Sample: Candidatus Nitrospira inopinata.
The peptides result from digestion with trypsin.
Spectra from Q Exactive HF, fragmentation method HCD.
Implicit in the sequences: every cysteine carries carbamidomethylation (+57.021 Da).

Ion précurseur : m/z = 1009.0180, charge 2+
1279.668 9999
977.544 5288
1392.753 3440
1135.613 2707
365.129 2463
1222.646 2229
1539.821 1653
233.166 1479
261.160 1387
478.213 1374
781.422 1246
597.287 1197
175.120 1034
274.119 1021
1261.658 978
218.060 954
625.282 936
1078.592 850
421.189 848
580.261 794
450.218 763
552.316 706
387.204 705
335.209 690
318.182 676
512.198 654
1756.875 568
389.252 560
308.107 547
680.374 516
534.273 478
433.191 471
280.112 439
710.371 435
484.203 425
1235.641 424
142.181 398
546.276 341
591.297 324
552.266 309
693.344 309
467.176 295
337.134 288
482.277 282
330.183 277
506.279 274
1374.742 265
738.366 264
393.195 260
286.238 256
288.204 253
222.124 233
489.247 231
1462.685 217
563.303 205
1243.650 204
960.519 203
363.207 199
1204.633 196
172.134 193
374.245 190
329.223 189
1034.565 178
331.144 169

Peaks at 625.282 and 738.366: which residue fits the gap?
That is a gap of 113.084, so it matches leucine or isoleucine (L/I) (residue mass 113.084).

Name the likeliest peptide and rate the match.
- LFGCFIGSGTPVTQYTIR | high, 99%

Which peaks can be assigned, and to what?
y1: 175.12
y2: 288.20
y3: 389.25
y4: 552.32
y5: 680.37
y6: 781.42
y8: 977.54
y9: 1078.59
y10: 1135.61
y11: 1222.65
y12: 1279.67
y13: 1392.75
y14: 1539.82
y16: 1756.88
b2: 261.16
b3: 318.18
b4: 478.21
b5: 625.28
b6: 738.37
y8-NH3: 960.52
y11-H2O: 1204.63
y12-H2O: 1261.66
y13-H2O: 1374.74
a2: 233.17
a4: 450.22
a5: 597.29
a6: 710.37
int. GC: 218.06
int. CF-CO: 280.11
int. CF: 308.11
int. FGC: 365.13
int. CFI: 421.19
int. FGCF: 512.20

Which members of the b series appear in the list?
b2, b3, b4, b5 and b6.

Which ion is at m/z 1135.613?
The peak at m/z 1135.613 is assigned to y10, which represents the last 10 residues (GTPVTQYTIR), charge 1+.